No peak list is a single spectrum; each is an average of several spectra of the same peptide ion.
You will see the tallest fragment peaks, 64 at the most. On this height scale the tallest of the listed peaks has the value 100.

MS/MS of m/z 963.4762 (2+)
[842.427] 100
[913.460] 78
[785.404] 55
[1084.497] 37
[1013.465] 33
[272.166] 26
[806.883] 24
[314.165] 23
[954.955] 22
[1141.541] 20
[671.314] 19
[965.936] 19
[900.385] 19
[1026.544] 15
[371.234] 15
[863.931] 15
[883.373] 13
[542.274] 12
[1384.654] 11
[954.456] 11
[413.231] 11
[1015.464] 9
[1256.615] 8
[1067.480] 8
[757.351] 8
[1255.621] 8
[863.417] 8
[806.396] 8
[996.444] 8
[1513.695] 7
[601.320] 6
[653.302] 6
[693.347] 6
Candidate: AELVEENDIAGPSTEVPR
Probability correct: 0.99
PTMs: none
Monoisotopic mass: 1924.9378 Da
Interpreted peaks: y2 272.166, y3 371.234, y5 601.320, y7 785.404, y8 842.427, y9 913.460, y10 1026.544, y12 1255.621, y13 1384.654, y14 1513.695, y14^2+ 757.351, y15^2+ 806.883, y16^2+ 863.417, b3 314.165, b4 413.231, b5 542.274, b6 671.314, b8 900.385, b9 1013.465, b10 1084.497, b6-H2O 653.302, b9-NH3 996.444, b10-NH3 1067.480, precursor-H2O^2+ 954.456, precursor-NH3^2+ 954.955, y16^2+ M+1 863.931, y12 M+1 1256.615

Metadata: The sample was obtained from Zea mays. For these spectra the fragmentation method was CID.